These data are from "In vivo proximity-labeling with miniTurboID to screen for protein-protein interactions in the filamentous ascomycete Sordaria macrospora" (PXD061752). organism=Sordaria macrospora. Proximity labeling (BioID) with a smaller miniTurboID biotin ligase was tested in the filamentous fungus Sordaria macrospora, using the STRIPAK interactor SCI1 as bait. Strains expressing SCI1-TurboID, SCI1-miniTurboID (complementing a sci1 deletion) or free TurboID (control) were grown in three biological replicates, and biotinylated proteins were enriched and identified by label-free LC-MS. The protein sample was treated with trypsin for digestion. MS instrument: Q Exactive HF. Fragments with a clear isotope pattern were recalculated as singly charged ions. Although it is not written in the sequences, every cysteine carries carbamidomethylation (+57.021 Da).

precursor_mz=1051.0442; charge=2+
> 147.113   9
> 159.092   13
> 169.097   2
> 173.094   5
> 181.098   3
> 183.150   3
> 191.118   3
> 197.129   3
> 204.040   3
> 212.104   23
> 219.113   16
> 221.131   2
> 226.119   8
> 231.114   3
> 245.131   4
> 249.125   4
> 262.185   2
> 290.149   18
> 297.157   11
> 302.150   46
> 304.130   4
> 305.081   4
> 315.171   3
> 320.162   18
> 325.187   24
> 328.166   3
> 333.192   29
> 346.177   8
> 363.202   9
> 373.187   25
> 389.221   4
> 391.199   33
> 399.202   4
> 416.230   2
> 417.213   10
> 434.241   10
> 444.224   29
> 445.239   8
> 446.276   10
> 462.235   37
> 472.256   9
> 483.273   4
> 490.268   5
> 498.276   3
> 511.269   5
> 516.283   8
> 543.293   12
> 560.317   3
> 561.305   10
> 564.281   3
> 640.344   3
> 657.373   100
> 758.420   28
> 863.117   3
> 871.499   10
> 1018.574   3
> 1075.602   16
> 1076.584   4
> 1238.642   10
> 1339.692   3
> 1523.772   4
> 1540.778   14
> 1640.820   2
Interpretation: ATFAAVSNTYGFLTPNLWK (0.99)
Monoisotopic mass: 2100.0680 Da
Precursor error: +2.8 ppm
Matched intensity: 82%
Cleavages seen: 16 of 18
Species: Sordaria macrospora
Order taken from the database: A1-T2, S7-N8
Assignments:
> 147.113   9 "y1"
> 159.092   13 "imm(W)"
> 169.097   2 "n/a"
> 173.094   5 "b2"
> 181.098   3 "n/a"
> 183.150   3 "n/a"
> 191.118   3 "internal-FA-CO"
> 197.129   3 "n/a"
> 204.040   3 "n/a"
> 212.104   23 "internal-PN"
> 219.113   16 "internal-FA"
> 221.131   2 "internal-TF-CO"
> 226.119   8 "n/a"
> 231.114   3 "internal-TF-H2O"
> 245.131   4 "n/a"
> 249.125   4 "internal-TF"
> 262.185   2 "n/a"
> 290.149   18 "internal-FAA"
> 297.157   11 "n/a"
> 302.150   46 "b3-H2O"
> 304.130   4 "n/a"
> 305.081   4 "n/a"
> 315.171   3 "n/a"
> 320.162   18 "b3"
> 325.187   24 "internal-PNL"
> 328.166   3 "n/a"
> 333.192   29 "y2"
> 346.177   8 "n/a"
> 363.202   9 "a4"
> 373.187   25 "b4-H2O"
> 389.221   4 "internal-FAAV"
> 391.199   33 "b4"
> 399.202   4 "n/a"
> 416.230   2 "n/a"
> 417.213   10 "n/a"
> 434.241   10 "a5"
> 444.224   29 "b5-H2O"
> 445.239   8 "n/a"
> 446.276   10 "y3"
> 462.235   37 "b5"
> 472.256   9 "n/a"
> 483.273   4 "n/a"
> 490.268   5 "n/a"
> 498.276   3 "n/a"
> 511.269   5 "internal-PNLW"
> 516.283   8 "n/a"
> 543.293   12 "b6-H2O"
> 560.317   3 "y4"
> 561.305   10 "b6"
> 564.281   3 "n/a"
> 640.344   3 "y5-NH3"
> 657.373   100 "y5"
> 758.420   28 "y6"
> 863.117   3 "n/a"
> 871.499   10 "y7"
> 1018.574   3 "y8"
> 1075.602   16 "y9"
> 1076.584   4 "n/a"
> 1238.642   10 "y10"
> 1339.692   3 "y11"
> 1523.772   4 "b15-H2O"
> 1540.778   14 "y13"
> 1640.820   2 "n/a"